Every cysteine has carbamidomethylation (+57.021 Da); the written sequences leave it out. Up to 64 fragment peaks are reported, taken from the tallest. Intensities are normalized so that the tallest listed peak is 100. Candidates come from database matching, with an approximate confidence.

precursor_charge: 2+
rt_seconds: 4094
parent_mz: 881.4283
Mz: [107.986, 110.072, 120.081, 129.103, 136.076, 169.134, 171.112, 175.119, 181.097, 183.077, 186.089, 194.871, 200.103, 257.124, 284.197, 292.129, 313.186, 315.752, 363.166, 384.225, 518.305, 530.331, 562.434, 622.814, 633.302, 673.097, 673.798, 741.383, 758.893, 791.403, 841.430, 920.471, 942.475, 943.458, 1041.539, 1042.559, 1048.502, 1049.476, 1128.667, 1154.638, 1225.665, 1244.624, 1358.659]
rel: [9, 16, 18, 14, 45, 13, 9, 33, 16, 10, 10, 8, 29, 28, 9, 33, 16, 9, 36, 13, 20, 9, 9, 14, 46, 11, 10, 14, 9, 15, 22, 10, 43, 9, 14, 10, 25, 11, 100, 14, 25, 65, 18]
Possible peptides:
1. AQGFNPVEQTGDTNKR - very strong, 99%
PTMs: none; Precursor error: -1.2 ppm; Matched intensity: 31%; Bonds covered: 8 of 15; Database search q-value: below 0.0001; From protein: Fimbrial protein (L490_3278, A0ABR4RIZ0); Protein positions: 162-177; Species: Bordetella bronchiseptica; Stretches of unproven order: A1-Q2, P6-V7, E8-Q9, T10-D12, T13-K15
Peak annotations:
y11 1244.62
y1 175.12
b2 200.10
b3 257.12
y9 1048.50
y4 518.31
Imm-F 120.08
y12 1358.66
y7 791.40
y11 2+ 622.81
b2-NH3 183.08

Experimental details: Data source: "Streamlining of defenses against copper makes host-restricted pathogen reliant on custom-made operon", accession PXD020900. The sample was sourced from Bordetella bronchiseptica. Conditions of this sample: material: cells; medium: Stainer-Scholte medium. Digestion of the proteins employed trypsin. The instrument used was Q Exactive.